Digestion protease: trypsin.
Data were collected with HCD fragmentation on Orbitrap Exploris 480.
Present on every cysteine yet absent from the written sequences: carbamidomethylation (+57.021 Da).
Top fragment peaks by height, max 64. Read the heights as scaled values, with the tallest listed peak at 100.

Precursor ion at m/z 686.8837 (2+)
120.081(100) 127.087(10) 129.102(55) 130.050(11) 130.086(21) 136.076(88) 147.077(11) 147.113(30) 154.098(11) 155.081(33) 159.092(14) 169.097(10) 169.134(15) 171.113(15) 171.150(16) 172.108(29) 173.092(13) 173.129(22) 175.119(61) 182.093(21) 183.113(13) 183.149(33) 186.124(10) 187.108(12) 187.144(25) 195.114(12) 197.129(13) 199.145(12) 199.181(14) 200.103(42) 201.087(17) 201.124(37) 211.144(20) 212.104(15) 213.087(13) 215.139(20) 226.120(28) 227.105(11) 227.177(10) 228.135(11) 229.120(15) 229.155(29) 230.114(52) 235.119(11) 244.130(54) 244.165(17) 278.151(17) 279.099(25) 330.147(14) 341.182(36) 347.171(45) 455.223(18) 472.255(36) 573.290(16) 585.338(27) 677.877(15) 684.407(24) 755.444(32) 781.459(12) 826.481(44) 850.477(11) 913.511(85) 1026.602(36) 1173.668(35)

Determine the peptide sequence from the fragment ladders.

With m/z 686.8837 and charge 2+, the precursor has a neutral mass of 1371.753 Da.

y series from the C-terminal end, starting value H2O + H+ (19.018):
y1 175.119: +156.101 = R
y? 472.255: +297.136 = an unread stretch
y? 585.338: +113.083 = L/I
y? 684.407: +99.069 = V
y? 755.444: +71.037 = A
y? 826.481: +71.037 = A
y? 913.511: +87.030 = S
y? 1026.602: +113.091 = L/I
y? 1173.668: +147.066 = F
Remainder from the last y ion to MH+: 199.09 = possibly A + Q

b ions read from the N-terminal end; the starting point is a proton (1.007):
b2 200.103: +199.096 = possibly A + Q
b3 347.171: +147.068 = F

Reading, N- to C-terminus: {199.096}FLSAAVL{297.136}R (unresolved stretches are given as masses). I and L are not distinguished.

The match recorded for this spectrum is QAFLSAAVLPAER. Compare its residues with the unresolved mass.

QA accounts for the 199.096 gap (calc. 199.096).
PAE accounts for the 297.136 gap (calc. 297.132).
Peptide mass: 1371.751 Da (calculated).

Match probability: 99%
Explained peaks: 120.081 imm. F; 169.097 int PA; 171.113 int AV; 172.108 a2; 173.092 int AE-CO; 173.129 int LS-CO; 175.119 y1; 182.093 b2-H2O; 183.113 int LS-H2O; 183.149 int LP-CO; 200.103 b2; 201.087 int AE; 201.124 int LS; 211.144 int LP; 212.104 int SAA-H2O; 230.114 int SAA; 330.147 b3-NH3; 347.171 b3; 455.223 y4-NH3; 472.255 y4; 585.338 y5; 677.877 p-H2O(2+); 684.407 y6; 755.444 y7; 826.481 y8; 913.511 y9; 1026.602 y10; 1173.668 y11